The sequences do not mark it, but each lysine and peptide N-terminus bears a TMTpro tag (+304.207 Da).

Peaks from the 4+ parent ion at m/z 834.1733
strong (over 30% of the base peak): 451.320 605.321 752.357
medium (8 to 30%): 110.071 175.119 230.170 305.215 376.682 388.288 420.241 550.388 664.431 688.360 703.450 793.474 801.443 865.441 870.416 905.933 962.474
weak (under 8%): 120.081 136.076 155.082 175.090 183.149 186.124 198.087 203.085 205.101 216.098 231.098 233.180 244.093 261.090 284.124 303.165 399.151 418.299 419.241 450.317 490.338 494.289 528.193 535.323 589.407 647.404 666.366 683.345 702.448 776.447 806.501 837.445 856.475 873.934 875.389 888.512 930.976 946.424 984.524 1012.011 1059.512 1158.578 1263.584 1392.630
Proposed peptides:
#1 DGQM(+15.99)LPGEDEPLHALVTANTMENVK: 0.99
Calculated monoisotopic mass: 3332.6878 Da; Mass error: -7.1 ppm; Bond coverage: 14 of 24; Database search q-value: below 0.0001; Neutral mass: 3332.664 Da; Stretches of unproven order: G2-Q3, P6-D9, P11-H13, T17-M21
Explained peaks: 110.071 = immonium H, 155.082 = int. PG, 198.087 = int. NT-18, 216.098 = int. NT, 244.093 = int. EN, 261.090 = int. ME, 284.124 = int. PGE, 305.215 = tag ion, 399.151 = int. PGED, 419.241 = int. PLHA, 420.241 = b1, 451.320 = y1, 528.193 = int. PGEDE, 550.388 = y2, 605.321 = b3, 647.404 = y3-17, 664.431 = y3, 688.360 = b4-64, 752.357 = b4, 776.447 = y4-17, 793.474 = y4, 801.443 = b5-64, 837.445 = a5, 865.441 = b5, 870.416 = b13^2+, 905.933 = b14^2+, 962.474 = b15^2+, 1012.011 = b16^2+, 1263.584 = b9, 1392.630 = b10

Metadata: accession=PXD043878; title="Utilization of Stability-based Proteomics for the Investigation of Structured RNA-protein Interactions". Organism of origin: Homo sapiens. Digestion protease: trypsin. Spectra were acquired by HCD fragmentation; the instrument was Orbitrap Exploris 480.